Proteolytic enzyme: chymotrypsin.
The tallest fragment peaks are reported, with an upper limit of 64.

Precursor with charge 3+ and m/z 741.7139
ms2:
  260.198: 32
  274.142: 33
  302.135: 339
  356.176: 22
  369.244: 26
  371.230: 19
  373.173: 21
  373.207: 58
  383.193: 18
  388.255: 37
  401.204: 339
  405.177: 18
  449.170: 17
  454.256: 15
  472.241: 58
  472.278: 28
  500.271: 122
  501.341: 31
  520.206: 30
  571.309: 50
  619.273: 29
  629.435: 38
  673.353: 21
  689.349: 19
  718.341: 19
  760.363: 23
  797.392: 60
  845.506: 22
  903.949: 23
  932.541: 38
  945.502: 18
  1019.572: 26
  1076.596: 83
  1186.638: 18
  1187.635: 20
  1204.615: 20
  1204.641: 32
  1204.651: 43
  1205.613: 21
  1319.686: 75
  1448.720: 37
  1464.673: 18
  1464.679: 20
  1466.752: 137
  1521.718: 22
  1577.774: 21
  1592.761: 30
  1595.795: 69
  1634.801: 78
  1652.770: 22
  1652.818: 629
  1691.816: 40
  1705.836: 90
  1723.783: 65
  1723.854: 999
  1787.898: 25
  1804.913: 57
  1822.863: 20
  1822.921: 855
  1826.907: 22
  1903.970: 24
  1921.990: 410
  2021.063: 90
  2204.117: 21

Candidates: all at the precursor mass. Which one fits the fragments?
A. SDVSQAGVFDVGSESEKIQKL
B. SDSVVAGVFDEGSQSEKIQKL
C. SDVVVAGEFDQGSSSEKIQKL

Choice C (SDVVVAGEFDQGSSSEKIQKL). The counts of b and y ions that match are 8 for A, 6 for B and 21 for C.

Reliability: almost certain
Labelled peaks: y2 260.198, a3 274.142, b3 302.135, y3-NH3 371.230, a4 373.207, b4-H2O 383.193, y3 388.255, b4 401.204, AGEF internal 405.177, GEFD internal 449.170, a5 472.278, b5 500.271, y4 501.341, EFDQ internal 520.206, b6 571.309, y5 629.435, y7 845.506, y8 932.541, y9 1019.572, y10 1076.596, y11-H2O 1186.638, y11-NH3 1187.635, y11 1204.651, y12 1319.686, y13 1466.752, y14-H2O 1577.774, y14 1595.795, y15-H2O 1634.801, y15 1652.818, y16-H2O 1705.836, y16 1723.854, y17-H2O 1804.913, y17 1822.921, y18-H2O 1903.970, y18 1921.990, y19 2021.063